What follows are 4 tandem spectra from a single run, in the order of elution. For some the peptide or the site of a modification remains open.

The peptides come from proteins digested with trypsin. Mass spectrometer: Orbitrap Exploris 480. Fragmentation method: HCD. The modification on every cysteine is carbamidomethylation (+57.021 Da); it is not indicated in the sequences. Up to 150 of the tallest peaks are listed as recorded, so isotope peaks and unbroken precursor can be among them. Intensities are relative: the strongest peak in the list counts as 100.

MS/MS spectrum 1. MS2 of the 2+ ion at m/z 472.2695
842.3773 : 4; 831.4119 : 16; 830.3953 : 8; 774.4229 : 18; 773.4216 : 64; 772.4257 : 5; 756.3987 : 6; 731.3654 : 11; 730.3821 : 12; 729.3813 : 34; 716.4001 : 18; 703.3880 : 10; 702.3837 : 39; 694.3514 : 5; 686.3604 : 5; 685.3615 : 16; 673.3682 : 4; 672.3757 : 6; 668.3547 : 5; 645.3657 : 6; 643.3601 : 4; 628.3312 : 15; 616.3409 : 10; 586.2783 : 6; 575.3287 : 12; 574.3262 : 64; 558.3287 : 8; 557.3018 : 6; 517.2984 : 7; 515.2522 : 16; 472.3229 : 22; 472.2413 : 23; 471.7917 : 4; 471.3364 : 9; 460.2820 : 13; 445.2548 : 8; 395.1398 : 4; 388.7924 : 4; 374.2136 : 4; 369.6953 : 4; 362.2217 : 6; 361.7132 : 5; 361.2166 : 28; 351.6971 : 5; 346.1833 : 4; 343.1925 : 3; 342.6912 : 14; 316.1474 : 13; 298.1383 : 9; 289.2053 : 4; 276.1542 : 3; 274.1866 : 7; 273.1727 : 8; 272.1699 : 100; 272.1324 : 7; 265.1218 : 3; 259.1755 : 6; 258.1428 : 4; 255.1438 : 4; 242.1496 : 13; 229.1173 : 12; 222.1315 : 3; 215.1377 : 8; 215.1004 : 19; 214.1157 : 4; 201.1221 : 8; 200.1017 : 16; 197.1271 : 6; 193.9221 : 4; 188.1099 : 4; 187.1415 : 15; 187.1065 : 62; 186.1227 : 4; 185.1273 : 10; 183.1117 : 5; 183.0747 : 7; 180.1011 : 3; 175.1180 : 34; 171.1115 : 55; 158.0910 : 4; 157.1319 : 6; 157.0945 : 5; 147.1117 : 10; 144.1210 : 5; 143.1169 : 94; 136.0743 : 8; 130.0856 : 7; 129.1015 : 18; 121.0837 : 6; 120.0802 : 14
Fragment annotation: 175.1180 (y1 +R), 274.1866 (y2 +V), 361.2166 (y3 +S), 460.2820 (y4 +V), 574.3262 (y5 +N), 702.3837 (y6 +Q), 351.6971 (y6^2+), 773.4216 (y7 +A), 171.1115 (b2 +GL), 242.1496 (b3 +A), 158.0910 (y1-NH3), 222.1315 (y4-NH3^2+), 557.3018 (y5-NH3), 685.3615 (y6-NH3), 342.6912 (y6-H2O^2+), 756.3987 (y7-NH3), 143.1169 (a2), 157.1319 (internal LA-CO), 185.1273 (internal LA), 186.1227 (internal NV-CO), 187.1065 (internal VS), 200.1017 (internal AQ), 214.1157 (internal NV), 144.1210 (a2 M+1), 188.1099 (internal VS M+1), 343.1925 (y6-H2O^2+ M+1), 362.2217 (y3 M+1), 575.3287 (y5 M+1), 686.3604 (y6-NH3 M+1), 703.3880 (y6 M+1), 774.4229 (y7 M+1)
First choice: GLAQNVSVR
ID confidence: 0.98
Modifications: none
Share of listed intensity explained: 51%

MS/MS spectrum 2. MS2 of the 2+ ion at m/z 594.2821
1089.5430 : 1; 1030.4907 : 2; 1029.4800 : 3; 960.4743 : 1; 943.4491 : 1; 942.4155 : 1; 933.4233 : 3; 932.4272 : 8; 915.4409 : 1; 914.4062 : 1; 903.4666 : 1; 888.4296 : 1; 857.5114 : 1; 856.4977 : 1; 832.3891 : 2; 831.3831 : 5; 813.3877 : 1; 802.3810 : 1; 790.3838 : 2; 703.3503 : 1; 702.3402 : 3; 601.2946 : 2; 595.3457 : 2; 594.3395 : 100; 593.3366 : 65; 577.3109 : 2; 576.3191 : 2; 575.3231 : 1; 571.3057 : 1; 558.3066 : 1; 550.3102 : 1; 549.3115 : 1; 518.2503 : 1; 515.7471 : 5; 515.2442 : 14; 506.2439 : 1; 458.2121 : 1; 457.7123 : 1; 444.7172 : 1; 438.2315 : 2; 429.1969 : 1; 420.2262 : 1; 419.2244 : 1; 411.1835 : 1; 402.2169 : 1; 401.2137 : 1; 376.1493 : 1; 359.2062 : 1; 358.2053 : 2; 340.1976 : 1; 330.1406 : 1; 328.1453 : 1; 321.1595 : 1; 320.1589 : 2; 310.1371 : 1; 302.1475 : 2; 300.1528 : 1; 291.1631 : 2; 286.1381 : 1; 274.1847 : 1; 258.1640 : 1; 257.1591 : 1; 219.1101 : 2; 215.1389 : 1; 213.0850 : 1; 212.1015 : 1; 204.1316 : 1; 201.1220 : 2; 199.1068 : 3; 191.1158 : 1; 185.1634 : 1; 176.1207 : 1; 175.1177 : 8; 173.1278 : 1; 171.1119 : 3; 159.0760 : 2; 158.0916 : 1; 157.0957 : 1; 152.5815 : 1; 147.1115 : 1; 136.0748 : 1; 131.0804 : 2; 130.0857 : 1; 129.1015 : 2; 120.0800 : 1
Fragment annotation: no ion series assigned
First choice: unidentified

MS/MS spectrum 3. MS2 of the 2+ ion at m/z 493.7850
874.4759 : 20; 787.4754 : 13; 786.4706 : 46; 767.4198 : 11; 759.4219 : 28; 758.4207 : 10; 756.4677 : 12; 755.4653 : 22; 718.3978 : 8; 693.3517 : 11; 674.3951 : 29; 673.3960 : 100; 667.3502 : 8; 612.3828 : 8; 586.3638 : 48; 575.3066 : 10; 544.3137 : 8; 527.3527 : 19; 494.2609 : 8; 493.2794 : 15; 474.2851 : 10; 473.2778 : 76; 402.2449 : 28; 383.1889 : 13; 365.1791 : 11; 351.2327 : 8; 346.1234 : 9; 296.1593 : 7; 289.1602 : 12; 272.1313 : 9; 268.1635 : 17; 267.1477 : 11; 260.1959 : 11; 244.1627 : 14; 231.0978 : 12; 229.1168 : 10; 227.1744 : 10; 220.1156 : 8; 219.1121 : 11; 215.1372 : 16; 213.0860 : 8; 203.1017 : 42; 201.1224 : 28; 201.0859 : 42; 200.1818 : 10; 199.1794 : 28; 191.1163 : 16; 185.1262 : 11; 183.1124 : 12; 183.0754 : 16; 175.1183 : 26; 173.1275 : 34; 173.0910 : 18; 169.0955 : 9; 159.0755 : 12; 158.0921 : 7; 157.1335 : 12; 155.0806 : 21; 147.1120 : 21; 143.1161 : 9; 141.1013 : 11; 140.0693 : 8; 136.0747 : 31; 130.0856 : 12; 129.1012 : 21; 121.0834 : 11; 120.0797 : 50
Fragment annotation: 175.1183 (y1 +R), 289.1602 (y2 +N), 402.2449 (y3 +L), 473.2778 (y4 +A), 586.3638 (y5 +L), 673.3960 (y6 +S), 201.0859 (b2 +EA), 158.0921 (y1-NH3), 272.1313 (y2-NH3), 183.0754 (b2-H2O), 296.1593 (b3-H2O), 383.1889 (b4-H2O), 173.0910 (a2), 474.2851 (y4 M+1), 674.3951 (y6 M+1)
First choice: EALSLALNR
ID confidence: 0.99
Modifications: none
Share of listed intensity explained: 35%

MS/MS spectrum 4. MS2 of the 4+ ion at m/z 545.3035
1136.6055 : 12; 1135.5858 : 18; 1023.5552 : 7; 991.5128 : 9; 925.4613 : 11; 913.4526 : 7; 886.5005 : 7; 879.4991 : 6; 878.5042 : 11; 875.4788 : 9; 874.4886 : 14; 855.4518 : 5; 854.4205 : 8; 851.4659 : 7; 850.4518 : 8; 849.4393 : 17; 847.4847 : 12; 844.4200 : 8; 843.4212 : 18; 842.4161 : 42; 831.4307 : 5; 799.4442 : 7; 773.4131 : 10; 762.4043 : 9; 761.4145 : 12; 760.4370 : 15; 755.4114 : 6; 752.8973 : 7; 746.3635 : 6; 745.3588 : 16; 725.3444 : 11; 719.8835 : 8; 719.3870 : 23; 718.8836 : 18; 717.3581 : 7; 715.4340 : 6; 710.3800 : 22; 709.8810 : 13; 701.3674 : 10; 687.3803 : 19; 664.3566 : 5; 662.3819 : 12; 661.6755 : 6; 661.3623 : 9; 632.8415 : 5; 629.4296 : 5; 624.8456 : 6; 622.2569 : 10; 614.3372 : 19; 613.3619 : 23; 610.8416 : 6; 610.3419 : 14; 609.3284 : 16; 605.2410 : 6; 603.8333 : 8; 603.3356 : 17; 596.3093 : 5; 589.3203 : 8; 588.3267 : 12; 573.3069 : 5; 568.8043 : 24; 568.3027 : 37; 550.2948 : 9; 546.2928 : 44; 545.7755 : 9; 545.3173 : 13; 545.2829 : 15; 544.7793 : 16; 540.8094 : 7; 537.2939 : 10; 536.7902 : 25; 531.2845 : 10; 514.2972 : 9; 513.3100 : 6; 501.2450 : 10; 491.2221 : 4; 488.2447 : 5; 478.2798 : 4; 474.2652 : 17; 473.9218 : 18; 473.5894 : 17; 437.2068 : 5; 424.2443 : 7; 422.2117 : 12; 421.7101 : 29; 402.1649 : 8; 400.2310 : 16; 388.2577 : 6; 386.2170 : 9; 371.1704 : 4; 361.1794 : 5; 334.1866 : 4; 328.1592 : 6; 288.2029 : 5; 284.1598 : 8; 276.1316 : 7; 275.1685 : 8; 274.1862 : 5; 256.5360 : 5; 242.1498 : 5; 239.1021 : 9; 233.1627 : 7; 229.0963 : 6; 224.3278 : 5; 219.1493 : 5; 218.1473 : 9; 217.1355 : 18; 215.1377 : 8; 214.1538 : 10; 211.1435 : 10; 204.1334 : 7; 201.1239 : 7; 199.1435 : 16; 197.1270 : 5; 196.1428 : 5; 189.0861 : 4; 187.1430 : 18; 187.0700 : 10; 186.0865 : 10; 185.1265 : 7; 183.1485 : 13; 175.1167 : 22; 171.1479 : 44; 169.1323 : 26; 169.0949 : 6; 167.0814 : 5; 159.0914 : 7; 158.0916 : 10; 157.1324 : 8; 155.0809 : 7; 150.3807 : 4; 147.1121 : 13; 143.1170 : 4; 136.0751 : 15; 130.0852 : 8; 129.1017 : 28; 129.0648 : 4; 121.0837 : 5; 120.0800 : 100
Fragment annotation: 147.1121 (y1 +K), 204.1334 (y2 +G), 275.1685 (y3 +A), 388.2577 (y4 +I), 755.4114 (y7 +MHV), 632.8415 (y13^2+), 661.3623 (y14^2+ +G), 709.8810 (y15^2+ +P), 473.5894 (y15^3+), 514.2972 (b5), 613.3619 (b6 +V), 760.4370 (b7 +F), 550.2948 (b11^2+), 129.1017 (y1-H2O), 130.0852 (y1-NH3), 851.4659 (y8-NH3), 701.3674 (y15-NH3^2+), 540.8094 (prec-H2O^4+), 242.1498 (internal IAG), 120.0800 (imm F), 121.0837 (imm F M+1), 473.9218 (y15^3+ M+1), 710.3800 (y15^2+ M+1)
First choice: KLNSAVFPGGQGGPLMHVIAGK
ID confidence: 0.90
Modifications: none
Share of listed intensity explained: 21%